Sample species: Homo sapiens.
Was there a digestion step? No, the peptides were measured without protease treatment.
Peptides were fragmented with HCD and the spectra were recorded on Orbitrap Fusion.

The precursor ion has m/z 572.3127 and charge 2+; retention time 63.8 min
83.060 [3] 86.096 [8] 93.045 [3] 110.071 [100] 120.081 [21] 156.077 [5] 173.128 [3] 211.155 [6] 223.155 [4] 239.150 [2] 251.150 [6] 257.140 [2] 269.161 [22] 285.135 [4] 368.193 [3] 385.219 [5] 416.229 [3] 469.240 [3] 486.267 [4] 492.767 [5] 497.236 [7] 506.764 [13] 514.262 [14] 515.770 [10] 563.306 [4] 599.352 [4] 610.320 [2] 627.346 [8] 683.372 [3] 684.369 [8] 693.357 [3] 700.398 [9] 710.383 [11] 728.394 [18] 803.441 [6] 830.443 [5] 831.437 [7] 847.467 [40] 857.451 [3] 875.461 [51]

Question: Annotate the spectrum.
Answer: {"imm(L/I)": 86.096, "imm(H)": 110.071, "imm(F)": 120.081, "b2-NH3+": 239.150, "y2-H2O+": 251.150, "internal FH-CO": 257.140, "y2+": 269.161, "internal FH": 285.135, "b3-NH3+": 368.193, "b3+": 385.219, "y3+": 416.229, "a4+": 486.267, "b4-NH3+": 497.236, "b8++": 506.764, "b4+": 514.262, "prec-H2O++": 563.306, "a5+": 599.352, "b5-NH3+": 610.320, "b5+": 627.346, "a6+": 700.398, "b6-H2O+": 710.383, "b6+": 728.394, "a7+": 847.467, "b7-H2O+": 857.451, "b7+": 875.461}

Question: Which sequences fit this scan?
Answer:
  RVEELTFHL 99%

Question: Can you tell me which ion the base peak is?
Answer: m/z 110.071 corresponds to imm(H), i.e. the immonium ion of histidine.

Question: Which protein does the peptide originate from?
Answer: Calcium-independent phospholipase A2-gamma (PNPLA8, Q9NP80), residues 382 to 390.

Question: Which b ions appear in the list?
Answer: b3, b4, b5, b6, b7 and b8.

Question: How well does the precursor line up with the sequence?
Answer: Calculated m/z: 572.3115; error: +2.1 ppm.